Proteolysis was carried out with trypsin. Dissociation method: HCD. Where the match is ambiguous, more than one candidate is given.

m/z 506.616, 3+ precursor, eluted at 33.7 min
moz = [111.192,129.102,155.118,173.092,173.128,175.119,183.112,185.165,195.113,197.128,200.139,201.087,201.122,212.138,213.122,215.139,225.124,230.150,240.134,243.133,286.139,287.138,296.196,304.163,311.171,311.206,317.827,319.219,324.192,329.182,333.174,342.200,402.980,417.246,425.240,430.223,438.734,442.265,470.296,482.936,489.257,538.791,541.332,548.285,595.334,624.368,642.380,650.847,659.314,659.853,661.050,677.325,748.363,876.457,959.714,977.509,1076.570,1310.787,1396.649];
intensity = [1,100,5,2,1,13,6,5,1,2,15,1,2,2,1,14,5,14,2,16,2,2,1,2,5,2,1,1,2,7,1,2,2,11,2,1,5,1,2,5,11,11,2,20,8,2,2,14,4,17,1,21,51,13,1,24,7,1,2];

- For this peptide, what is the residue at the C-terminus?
  Arginine, written R.

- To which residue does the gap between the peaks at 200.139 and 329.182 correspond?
  The observed gap, 129.043, agrees with the residue mass of glutamate (E), 129.043.

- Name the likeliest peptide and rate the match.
  AKELVTKAEMLER 99%

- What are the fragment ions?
  int AE-CO = 173.09 | int VT-CO = 173.13 | y1 = 175.12 | b2-NH3 = 183.11 | b2 = 200.14 | int AE = 201.09 | int VT = 201.12 | int TK-H2O = 212.14 | b4-NH3²⁺ = 213.12 | int EL-CO = 215.14 | int EL-H2O = 225.12 | int TK = 230.15 | int EL = 243.13 | y2-NH3 = 287.14 | y2 = 304.16 | b3-H2O = 311.17 | int ELV-H2O = 324.19 | b3 = 329.18 | int ELV = 342.20 | y3 = 417.25 | b4-NH3 = 425.24 | y7-NH3²⁺ = 430.22 | y7²⁺ = 438.73 | b4 = 442.27 | int KELV = 470.30 | y12³⁺ = 482.94 | y8²⁺ = 489.26 | y9²⁺ = 538.79 | b5 = 541.33 | y4 = 548.29 | y10²⁺ = 595.33 | b6-H2O = 624.37 | b6 = 642.38 | y11-H2O²⁺ = 650.85 | y5-H2O = 659.31 | y11²⁺ = 659.85 | y5 = 677.33 | y6 = 748.36 | y7 = 876.46 | y8 = 977.51 | y9 = 1076.57